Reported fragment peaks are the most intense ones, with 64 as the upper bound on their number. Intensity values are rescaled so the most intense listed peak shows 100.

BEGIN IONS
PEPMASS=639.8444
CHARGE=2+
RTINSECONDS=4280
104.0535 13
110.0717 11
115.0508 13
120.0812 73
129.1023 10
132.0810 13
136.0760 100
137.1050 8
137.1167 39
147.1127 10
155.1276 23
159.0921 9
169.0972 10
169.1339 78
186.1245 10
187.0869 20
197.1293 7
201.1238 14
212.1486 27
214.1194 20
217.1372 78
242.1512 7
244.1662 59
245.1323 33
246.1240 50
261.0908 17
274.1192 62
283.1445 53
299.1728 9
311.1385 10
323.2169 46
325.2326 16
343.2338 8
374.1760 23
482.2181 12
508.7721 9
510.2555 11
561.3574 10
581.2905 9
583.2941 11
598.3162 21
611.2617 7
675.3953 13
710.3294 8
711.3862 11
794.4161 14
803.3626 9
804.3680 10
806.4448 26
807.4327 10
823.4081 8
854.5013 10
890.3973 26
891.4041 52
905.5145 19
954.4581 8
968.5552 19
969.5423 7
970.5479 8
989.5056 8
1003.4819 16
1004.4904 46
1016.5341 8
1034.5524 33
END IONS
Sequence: LMEVMNHVLGK(+8.01) [0.99]
Elemental formula: C49[13C]6H95N13[15N]2O15S2
Monoisotopic mass: 1277.6715 Da
Mass error: +2.1 ppm
Share of listed intensity explained: 29%
Protein: Villin-1 (VIL1, P09327)
Protein's organism: Homo sapiens
Annotation: y1 at 155.1276 | y2 at 212.1486 | y3 at 325.2326 | y5 at 561.3574 | y6 at 675.3953 | y7 at 806.4448 | y8 at 905.5145 | y9 at 1034.5524 | y10²⁺ at 583.2941 | b2 at 245.1323 | b3 at 374.1760 | b8 at 954.4581 | y1-H2O at 137.1167 | y9-H2O at 1016.5341 | y9-H2O²⁺ at 508.7721 | a2 at 217.1372 | internal VMNH at 482.2181 | imm. M at 104.0535 | imm. H at 110.0717

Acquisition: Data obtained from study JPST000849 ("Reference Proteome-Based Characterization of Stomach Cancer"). The analysed material came from Homo sapiens. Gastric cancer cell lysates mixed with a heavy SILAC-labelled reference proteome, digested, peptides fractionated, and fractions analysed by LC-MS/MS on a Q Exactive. Experimental condition: strain: SNU-1; material: cells; health: stomach cancer; fraction: fraction 7. The digest was prepared with trypsin. Instrument and fragmentation method: Q Exactive, HCD.